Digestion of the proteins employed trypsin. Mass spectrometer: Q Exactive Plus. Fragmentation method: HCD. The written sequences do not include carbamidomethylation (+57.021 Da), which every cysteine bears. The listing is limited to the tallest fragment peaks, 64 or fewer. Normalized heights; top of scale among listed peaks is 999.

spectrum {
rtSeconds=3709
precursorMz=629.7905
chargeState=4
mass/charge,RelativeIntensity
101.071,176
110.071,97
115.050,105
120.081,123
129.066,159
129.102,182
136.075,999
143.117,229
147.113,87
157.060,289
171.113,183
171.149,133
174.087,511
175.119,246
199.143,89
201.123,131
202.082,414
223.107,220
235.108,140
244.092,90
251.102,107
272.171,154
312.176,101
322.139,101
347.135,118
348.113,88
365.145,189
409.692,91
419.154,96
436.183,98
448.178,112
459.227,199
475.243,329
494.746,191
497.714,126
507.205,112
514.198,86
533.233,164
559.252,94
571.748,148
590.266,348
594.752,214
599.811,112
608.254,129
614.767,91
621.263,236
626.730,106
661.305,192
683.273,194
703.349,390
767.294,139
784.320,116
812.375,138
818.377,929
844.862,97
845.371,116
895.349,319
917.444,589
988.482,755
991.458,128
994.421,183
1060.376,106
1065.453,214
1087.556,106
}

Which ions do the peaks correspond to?
immonium Q 101.071, immonium H 110.071, immonium Y 136.075, int. AV-28 143.117, int. AV 171.113, a2 174.087, y1 175.119, b2 202.082, int. SY-28 223.107, int. YA 235.108, int. NE 244.092, int. SY 251.102, y2 312.176, int. SYA 322.139, b3-18 347.135, b3 365.145, y6(2+) 409.692, b4-17 419.154, b4 436.183, y7(2+) 459.227, y3 475.243, y8(2+) 494.746, int. DIDY 507.205, y4 590.266, y17(3+) 661.305, y5 703.349, y6 818.377, y7 917.444, y8 988.482, y17(2+) 991.458, y9 1087.556

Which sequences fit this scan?
1. NSYAVPHNESSDQVAVDIDYHR, probability 0.99

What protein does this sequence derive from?
Eukaryotic translation initiation factor 3 subunit F (AXG93_3719s1290, A0A176VM70), residues 61 to 82.

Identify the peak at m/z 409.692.
Peak m/z 409.692 -> y6(2+): the last 6 residues (DIDYHR), charge 2+.

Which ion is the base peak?
Assignment for m/z 136.075: immonium Y, i.e. the immonium ion of tyrosine.

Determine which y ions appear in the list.
y1, y2, y3, y4, y5, y6, y7, y8, y9 and y17.